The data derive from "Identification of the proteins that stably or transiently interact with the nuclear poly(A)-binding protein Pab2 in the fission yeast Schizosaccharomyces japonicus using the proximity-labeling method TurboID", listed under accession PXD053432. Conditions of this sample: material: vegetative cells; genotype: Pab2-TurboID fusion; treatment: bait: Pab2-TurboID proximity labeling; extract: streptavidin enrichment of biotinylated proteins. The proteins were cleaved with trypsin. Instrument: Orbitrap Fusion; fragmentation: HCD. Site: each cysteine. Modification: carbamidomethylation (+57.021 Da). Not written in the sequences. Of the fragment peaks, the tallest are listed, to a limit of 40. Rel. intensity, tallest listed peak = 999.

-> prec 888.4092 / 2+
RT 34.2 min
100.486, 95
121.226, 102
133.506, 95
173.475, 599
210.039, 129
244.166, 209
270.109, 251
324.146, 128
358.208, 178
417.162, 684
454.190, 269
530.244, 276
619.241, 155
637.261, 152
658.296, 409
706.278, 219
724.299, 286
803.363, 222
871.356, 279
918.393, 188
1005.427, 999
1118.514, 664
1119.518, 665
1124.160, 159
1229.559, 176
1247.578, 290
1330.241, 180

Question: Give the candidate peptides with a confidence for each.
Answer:
* DTAELQISDDQMANPK - firm, 99%

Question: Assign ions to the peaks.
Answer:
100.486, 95 ?
121.226, 102 ?
133.506, 95 ?
173.475, 599 ?
210.039, 129 ?
244.166, 209 y2
270.109, 251 b3-H2O
324.146, 128 ?
358.208, 178 y3
417.162, 684 b4
454.190, 269 ?
530.244, 276 b5
619.241, 155 ?
637.261, 152 ?
658.296, 409 b6
706.278, 219 ?
724.299, 286 ?
803.363, 222 y7
871.356, 279 ?
918.393, 188 y8
1005.427, 999 y9
1118.514, 664 y10
1119.518, 665 y10 iso1
1124.160, 159 ?
1229.559, 176 y11-NH3
1247.578, 290 ?
1330.241, 180 ?